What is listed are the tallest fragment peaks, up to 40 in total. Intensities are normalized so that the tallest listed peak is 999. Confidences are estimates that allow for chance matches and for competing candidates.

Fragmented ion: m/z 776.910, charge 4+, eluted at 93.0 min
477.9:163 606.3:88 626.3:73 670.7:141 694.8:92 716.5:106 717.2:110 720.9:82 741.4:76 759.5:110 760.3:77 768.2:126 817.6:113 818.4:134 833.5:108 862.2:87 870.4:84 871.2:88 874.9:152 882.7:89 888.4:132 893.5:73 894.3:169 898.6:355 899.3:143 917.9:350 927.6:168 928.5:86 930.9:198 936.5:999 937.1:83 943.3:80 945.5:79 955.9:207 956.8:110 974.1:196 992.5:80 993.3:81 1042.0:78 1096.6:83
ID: (cam)-AGLLAGDRLVEVNGENVEKETHQQVVSR
P(correct): 40%
Lower-ranked matches: AGLLAGD(cam)RLVEVNGENVEKETHQQVVSR (5%); AGLLAGDRLVE(cam)VNGENVEKETHQQVVSR (5%)
These differ only in where the modification sits.
Measured neutral mass: 3103.611 Da
Fragment ions for the leading candidate: y_8^2 at 477.9; y_10^2 at 606.3; b_12^2 at 626.3; y_6 at 716.5; y_21^3 at 817.6; y_15^2 at 870.4; b_24^3 or b_17^2 at 882.7; y_24^3 at 898.6; y_16^2 at 927.6; y_25^3 or y_8-H2O at 936.5; y_26^3 at 974.1; y_18^2 at 1042.0

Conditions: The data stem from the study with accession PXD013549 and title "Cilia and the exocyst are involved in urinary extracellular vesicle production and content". Sample origin: Canis lupus familiaris. Recorded for this sample: strain: MDCK; material: extracellular vesicles from conditioned medium; medium: MEM with 5% exosome-depleted FBS; extract: ultracentrifugation pellet, tryptic digest. For digestion, trypsin was used. These spectra were measured on LTQ Orbitrap Elite. Fragment masses are of low resolution, good to about 0.5 m/z.